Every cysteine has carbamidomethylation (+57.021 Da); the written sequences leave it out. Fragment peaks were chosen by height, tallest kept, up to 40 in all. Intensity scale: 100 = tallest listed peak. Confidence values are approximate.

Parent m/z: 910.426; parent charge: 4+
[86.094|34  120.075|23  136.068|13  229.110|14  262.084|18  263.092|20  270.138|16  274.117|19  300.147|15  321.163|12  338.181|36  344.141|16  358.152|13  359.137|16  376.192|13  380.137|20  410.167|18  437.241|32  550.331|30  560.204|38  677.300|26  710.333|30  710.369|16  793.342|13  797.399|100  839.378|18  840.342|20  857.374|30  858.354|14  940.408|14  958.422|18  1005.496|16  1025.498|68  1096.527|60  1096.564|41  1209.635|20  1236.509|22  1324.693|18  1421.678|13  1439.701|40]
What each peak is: 797.399: y6 | 1025.498: y8 | 1096.527: y9 | 1439.701: y12 | 560.204: b5 | 338.181: y2 | 86.094: imm. L/I | 437.241: y3 | 550.331: y4 | 857.374: b8 | 1236.509: b11 | 380.137: int TYD | 840.342: b8-17 | 1209.635: y10 | 274.117: int CL | 262.084: b2 | 1324.693: y11 | 410.167: int FDF | 958.422: b9 | 839.378: b8-18 | 710.369: y5 | 359.137: b3 | 344.141: int IDD | 940.408: b9-18 | 1421.678: y12-18 | 321.163: y2-17
Assignment: M[+15.9949]NPNSPSITYDISQLFDFIDDLADLSCLVYR
Confidence: 99%
Modifications: oxidation on M1 | Bond coverage: 16 of 30 | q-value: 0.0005 | Source protein: Enhancer of rudimentary homolog (ERH, P84090) | Location: 43-73 | Organism: Homo sapiens | Measured neutral mass: 3637.675 Da | Residues the ladder does not order: M1-N2, N4-S5, P6-I8, Y10-D11, I12-I19, D24-L25, Y30-R31

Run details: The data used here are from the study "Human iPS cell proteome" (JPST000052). The sample material stems from Homo sapiens. Proteome profiling of a human induced pluripotent stem cell line by one-shot nano LC-MS/MS using meter-scale monolithic silica capillary columns. The study assesses the depth and speed of single-run proteome analysis rather than comparing biological conditions. Tryptic digest of iPS cell lysate analysed by one-shot nano LC-MS/MS on meter-scale monolithic silica capillary columns with a TripleTOF 5600. Digestion was done with trypsin. Instrument of acquisition: TripleTOF 5600.